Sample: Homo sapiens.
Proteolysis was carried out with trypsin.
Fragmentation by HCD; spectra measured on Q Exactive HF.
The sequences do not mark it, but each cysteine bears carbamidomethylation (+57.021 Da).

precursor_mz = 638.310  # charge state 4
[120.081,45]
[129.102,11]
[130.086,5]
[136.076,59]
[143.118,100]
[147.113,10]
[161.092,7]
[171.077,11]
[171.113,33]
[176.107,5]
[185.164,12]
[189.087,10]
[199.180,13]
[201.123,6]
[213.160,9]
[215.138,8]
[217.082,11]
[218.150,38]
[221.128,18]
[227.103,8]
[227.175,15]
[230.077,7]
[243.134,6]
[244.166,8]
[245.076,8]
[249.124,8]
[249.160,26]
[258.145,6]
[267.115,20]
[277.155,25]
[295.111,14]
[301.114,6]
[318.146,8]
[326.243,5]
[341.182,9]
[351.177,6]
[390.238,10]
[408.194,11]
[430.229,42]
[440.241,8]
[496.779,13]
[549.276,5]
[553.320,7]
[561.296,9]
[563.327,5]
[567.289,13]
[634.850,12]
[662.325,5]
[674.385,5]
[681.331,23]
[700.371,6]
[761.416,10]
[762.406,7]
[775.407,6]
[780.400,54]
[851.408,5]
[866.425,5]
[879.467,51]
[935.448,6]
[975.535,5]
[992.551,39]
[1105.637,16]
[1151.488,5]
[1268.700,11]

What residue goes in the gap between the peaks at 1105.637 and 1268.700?
gap=163.063; residue=tyrosine (Y); residue mass=163.063

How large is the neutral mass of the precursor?
Subtract 1.00728 from the m/z and multiply the result by 4: 2549.211 Da.

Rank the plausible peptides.
GISTFTDEDNAMYLLVVNHPDAK (prob. 0.99)

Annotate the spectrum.
147.113	y1
218.150	y2
430.229	y4
567.289	y5
681.331	y6
780.400	y7
879.467	y8
440.241	y8++
992.551	y9
496.779	y9++
1105.637	y10
553.320	y10++
1268.700	y11
634.850	y11++
700.371	y12++
171.113	b2
258.145	b3
1151.488	b11
129.102	y1-H2O
130.086	y1-NH3
201.123	y2-NH3
549.276	y5-H2O
341.182	b4-H2O
143.118	a2
161.092	ST-CO internal
171.077	ST-H2O internal
185.164	LV-CO internal
189.087	ST internal
199.180	LL-CO internal
213.160	LV internal
217.082	TD internal
221.128	TF-CO internal
227.175	LL internal
230.077	DN internal
245.076	DE internal
249.124	TF internal
249.160	YL-CO internal
267.115	MY-CO internal
277.155	YL internal
295.111	MY internal
301.114	DNA internal
326.243	LLV internal
351.177	VNH internal
390.238	YLL internal
408.194	MYL internal
120.081	F immonium
136.076	Y immonium

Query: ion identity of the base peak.
The ion at m/z 143.118 is a2, corresponding to the first 2 residues (GI), charge 1+, minus CO.